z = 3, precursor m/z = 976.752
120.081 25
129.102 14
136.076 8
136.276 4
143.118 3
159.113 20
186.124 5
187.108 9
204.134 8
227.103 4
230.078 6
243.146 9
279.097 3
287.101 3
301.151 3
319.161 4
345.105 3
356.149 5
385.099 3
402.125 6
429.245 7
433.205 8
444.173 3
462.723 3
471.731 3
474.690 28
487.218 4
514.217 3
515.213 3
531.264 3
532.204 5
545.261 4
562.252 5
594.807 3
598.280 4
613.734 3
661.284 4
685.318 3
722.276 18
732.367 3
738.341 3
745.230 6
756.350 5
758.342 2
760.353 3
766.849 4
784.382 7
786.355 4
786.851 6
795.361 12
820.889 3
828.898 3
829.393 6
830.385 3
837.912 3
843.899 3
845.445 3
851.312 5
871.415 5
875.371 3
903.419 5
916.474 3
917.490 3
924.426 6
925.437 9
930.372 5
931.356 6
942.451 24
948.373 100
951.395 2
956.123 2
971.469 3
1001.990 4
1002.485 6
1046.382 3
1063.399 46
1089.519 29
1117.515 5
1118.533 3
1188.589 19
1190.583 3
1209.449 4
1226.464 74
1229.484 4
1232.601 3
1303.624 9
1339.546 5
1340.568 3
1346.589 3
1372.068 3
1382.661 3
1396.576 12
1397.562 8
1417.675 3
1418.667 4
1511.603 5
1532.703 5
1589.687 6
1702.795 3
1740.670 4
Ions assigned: 120.081 F immonium, 129.102 y_1-H2O, 136.076 Y immonium, 159.113 a_2, 186.124 y_2-H2O, 187.108 b_2, 204.134 y_2, 227.103 int. PE, 230.078 int. DN, 243.146 int. GGK, 279.097 int. YD, 287.101 int. NDG, 301.151 b_4, 319.161 y_3, 345.105 int. DND, 402.125 int. DNDG, 429.245 b_5, 433.205 y_4, 444.173 int. VDND, 462.723 b_10-H2O^2, 471.731 b_10^2, 474.690 y_8^2, 514.217 int. PEESA, 532.204 y_9^2, 545.261 b_11^2, 562.252 y_5, 594.807 b_12^2, 613.734 y_10^2, 661.284 int. PEESAF, 722.276 y_6, 758.342 b_15-NH3^2, 766.849 b_15^2, 784.382 b_8, 786.355 b_16-H2O^2, 786.851 b_16-NH3^2, 795.361 b_16^2, 851.312 y_7, 871.415 b_9, 925.437 b_10-NH3, 930.372 y_8-H2O, 931.356 y_8-NH3, 942.451 b_10, 948.373 y_8, 1046.382 y_9-NH3, 1063.399 y_9, 1089.519 b_11, 1188.589 b_12, 1209.449 y_10-NH3, 1226.464 y_10, 1303.624 b_13, 1339.546 y_11, 1396.576 y_12, 1417.675 b_14, 1418.667 b_14 iso1, 1511.603 y_13, 1532.703 b_15, 1702.795 b_17, 1740.670 y_15
Suggested sequence: SVGGKPEESAFVDNDGIYDPEC(cam)ENDGK
Assignment confidence: very high, 99%
Molecular formula: C122H182N32O50S; Calculated monoisotopic mass: 2927.2403 Da; Neutral mass: 2927.234 Da

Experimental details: The sample was taken from Scophthalmus maximus. The sample: material: liver lipid droplets; time: 48 hours post-injection; treatment: PBS injection (control). Digestion enzyme: trypsin. Fragment spectra were generated by HCD and measured on Q Exactive HF.